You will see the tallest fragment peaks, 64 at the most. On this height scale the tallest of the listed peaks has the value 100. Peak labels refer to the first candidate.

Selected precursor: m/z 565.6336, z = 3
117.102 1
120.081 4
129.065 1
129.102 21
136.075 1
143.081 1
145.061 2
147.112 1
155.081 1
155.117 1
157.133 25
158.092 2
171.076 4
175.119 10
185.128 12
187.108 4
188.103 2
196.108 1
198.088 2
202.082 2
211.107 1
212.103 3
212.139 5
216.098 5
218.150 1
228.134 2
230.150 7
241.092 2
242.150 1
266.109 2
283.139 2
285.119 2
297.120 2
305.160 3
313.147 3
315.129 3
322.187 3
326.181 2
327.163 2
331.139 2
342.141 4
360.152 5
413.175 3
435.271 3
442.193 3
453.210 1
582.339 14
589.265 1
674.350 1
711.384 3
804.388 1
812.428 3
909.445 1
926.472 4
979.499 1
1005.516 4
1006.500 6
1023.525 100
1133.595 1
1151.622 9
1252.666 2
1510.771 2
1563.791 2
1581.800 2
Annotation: 175.12: y1 | 322.19: y2 | 435.27: y3 | 582.34: y4 | 711.38: y5 | 812.43: y6 | 926.47: y7 | 1023.53: y8 | 1151.62: y9 | 1252.67: y10 | 1510.77: y13 | 1581.80: y14 | 185.13: b2 | 242.15: b3 | 158.09: y1-17 | 305.16: y2-17 | 909.45: y7-17 | 1005.52: y8-18 | 1006.50: y8-17 | 1563.79: y14-18 | 157.13: a2 | 129.07: int AG | 145.06: int GS | 188.10: int NT-28 | 198.09: int NT-18 | 202.08: int SN | 212.10: int PN | 212.14: int TK-18 | 216.10: int NT | 230.15: int TK | 360.15: int GSNT | 442.19: int PNTE | 589.27: int PNTEF | 120.08: imm F
Candidate: IAGSNTKPNTEFLFR 99%
Theoretical neutral mass: 1693.8788 Da | Mass error: +0.1 ppm | Explained intensity: 77% | Bond coverage: 13 of 14 | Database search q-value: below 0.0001 | Organism: Priestia megaterium | Neutral mass: 1693.879 Da | Residues the ladder does not order: S4-N5

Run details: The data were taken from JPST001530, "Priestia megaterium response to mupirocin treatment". Material from Priestia megaterium NBRC 15308 = ATCC 14581 was analysed. Experimental condition: strain: NBRC 15308 (ATCC 14581). The digestion used trypsin. MS/MS acquired on Q Exactive.